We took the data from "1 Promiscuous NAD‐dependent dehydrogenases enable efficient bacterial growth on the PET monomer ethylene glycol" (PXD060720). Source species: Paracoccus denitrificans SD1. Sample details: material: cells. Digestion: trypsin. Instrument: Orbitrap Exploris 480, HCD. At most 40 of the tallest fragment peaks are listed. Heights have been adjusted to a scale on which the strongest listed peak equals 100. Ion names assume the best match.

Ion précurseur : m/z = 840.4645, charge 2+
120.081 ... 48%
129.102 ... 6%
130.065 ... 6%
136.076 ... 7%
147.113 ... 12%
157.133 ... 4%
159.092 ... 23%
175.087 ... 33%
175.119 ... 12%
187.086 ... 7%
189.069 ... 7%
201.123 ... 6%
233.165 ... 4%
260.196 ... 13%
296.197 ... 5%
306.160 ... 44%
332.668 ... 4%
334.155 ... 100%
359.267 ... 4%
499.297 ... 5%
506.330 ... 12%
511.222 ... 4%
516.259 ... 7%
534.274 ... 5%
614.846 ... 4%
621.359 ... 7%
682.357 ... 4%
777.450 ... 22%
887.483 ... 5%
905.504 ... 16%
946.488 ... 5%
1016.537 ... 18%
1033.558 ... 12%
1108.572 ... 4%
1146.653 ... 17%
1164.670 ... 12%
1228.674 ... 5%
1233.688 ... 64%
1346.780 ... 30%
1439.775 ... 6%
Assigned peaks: {"y1 +K": 147.113, "y2 +L": 260.196, "y3 +V": 359.267, "y4 +F": 506.330, "y5 +D": 621.359, "y7 +GV": 777.450, "y8 +Q": 905.504, "y9 +Q": 1033.558, "y10 +L": 1146.653, "y11 +S": 1233.688, "y12 +I": 1346.780, "b2 +FW": 334.155, "b4 +IS": 534.274, "y1-H2O": 129.102, "y8-H2O": 887.483, "y9-NH3": 1016.537, "b4-H2O": 516.259, "a2": 306.160, "internal-IS": 201.123, "immonium F": 120.081, "immonium W": 159.092}
Proposed peptide: FWISLQQGVDFVLK - 99%
Molecular formula: C82H122N18O20
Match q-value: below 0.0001
From protein: Polysaccharide biosynthesis protein CapD (Pden_0093, A1AY66)
Species: Paracoccus denitrificans
Residues the ladder does not order: F1-W2, G8-V9